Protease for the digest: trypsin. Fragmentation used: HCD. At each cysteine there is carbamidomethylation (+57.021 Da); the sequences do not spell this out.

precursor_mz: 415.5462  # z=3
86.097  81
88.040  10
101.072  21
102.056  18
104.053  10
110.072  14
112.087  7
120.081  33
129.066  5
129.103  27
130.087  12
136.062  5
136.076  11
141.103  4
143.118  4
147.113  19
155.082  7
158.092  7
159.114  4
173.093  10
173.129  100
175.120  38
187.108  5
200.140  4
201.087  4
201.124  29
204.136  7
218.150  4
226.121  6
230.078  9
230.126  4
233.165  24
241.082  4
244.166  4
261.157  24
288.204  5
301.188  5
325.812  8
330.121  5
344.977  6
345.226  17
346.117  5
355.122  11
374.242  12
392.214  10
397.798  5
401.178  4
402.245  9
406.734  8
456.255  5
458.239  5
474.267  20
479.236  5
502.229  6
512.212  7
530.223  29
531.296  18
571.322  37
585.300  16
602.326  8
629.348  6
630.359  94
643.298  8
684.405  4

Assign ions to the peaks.
175.12 y1 +R
288.20 y2 +L
345.23 y3 +G
474.27 y4 +E
602.33 y5 +Q
401.18 b3 +ERD
530.22 b4 +E
643.30 b5 +L
158.09 y1-NH3
456.26 y4-H2O
585.30 y5-NH3
512.21 b4-H2O
102.06 a1
502.23 a4
86.10 L/I immonium
88.04 D immonium
101.07 Q immonium
112.09 R-NH3 immonium

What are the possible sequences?
ERDELQEGLR
Reliability: very high, 99%